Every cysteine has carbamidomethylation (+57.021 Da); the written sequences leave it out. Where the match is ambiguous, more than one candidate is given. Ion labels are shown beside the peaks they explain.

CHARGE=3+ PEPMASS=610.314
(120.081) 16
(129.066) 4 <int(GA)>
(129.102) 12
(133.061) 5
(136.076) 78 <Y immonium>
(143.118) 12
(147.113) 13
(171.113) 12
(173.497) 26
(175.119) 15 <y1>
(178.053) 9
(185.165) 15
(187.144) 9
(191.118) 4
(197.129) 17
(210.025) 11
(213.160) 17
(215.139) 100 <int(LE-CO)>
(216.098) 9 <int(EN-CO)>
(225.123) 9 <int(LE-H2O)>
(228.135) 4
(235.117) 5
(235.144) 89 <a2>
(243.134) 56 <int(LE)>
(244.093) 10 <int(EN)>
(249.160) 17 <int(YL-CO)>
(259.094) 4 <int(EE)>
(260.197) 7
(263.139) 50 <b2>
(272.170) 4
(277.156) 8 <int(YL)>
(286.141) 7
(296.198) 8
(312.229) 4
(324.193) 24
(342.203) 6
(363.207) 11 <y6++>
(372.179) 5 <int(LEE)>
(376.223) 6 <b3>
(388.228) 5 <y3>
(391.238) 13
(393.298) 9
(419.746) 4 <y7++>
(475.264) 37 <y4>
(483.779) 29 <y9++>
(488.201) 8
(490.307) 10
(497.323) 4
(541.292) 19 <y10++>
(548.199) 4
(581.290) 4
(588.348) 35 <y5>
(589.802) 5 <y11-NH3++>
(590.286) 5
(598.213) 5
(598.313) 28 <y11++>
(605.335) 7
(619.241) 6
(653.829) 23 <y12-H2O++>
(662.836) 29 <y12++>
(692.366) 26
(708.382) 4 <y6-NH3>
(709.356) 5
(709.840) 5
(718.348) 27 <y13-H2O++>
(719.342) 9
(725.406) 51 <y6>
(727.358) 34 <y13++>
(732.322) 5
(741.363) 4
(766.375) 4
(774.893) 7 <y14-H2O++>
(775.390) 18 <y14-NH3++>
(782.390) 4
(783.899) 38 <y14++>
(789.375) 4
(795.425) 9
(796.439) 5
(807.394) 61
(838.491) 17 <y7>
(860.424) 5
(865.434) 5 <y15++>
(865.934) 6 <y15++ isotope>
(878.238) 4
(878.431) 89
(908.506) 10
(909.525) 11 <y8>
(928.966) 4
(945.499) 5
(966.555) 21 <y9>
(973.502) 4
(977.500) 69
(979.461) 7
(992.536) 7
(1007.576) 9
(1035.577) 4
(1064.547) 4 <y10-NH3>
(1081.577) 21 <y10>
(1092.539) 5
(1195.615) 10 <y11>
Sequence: VYLEENDGALHISNVR
Probability correct: 99%
Competing matches: none
Elemental formula: C79H125N23O27 | Calculated mass: 1827.9115 Da | Explained intensity: 58% | Bond coverage: 14 of 15 | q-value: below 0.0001 | Protein: CD48 antigen (Cd48, Q18PH8) | Protein positions: 84-99 | Taxon: Mus musculus | Observed mass: 1827.920 Da | Order taken from the database: N14-V15

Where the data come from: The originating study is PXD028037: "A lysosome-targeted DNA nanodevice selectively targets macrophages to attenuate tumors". The sample originates from Mus musculus. Enzyme: trypsin. Measured on Orbitrap Fusion Lumos (HCD).